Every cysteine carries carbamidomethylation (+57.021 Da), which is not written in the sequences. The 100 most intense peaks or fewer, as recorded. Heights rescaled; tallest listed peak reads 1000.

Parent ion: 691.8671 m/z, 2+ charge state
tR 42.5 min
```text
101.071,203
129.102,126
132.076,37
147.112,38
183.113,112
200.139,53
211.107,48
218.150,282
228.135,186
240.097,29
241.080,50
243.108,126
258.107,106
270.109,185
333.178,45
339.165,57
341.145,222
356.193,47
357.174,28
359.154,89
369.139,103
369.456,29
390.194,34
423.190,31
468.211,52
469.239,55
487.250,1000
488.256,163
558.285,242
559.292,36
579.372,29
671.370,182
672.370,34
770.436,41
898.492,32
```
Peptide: LNQEQVLAPGDAK (firm)
Modified residues: none | Calculated monoisotopic mass: 1381.7201 Da | Precursor mass error: -0.4 ppm | Matched intensity: 88% | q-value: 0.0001 | Measured neutral mass: 1381.720 Da
Fragment assignments: Imm-Q (101.071); y1-H2O (129.102); y1 (147.112); a2 (200.139); b2-NH3 (211.107); y2 (218.150); b2 (228.135); internal-QE-H2O (240.097); internal-NQ (243.108); internal-QE (258.107); internal-PGD (270.109); y3 (333.178); b3-NH3 (339.165); internal-APGD (341.145); b3 (356.193); internal-EQV (357.174); y4 (390.194); b4-NH3 (468.211); y5-H2O (469.239); y5 (487.250); y5 M+1 (488.256); y6 (558.285); y6 M+1 (559.292); y7 (671.370); y7 M+1 (672.370); y8 (770.436); y9 (898.492)

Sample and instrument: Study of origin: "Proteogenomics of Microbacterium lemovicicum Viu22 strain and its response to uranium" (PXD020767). The material is from Microbacterium sp. LEw-1055. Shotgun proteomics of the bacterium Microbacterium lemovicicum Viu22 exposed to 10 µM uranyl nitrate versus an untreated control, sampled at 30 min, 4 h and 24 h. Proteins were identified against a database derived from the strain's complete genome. Conditions of this sample: strain: Viu22. The digest was prepared with trypsin. The measurements were made on Q Exactive HF.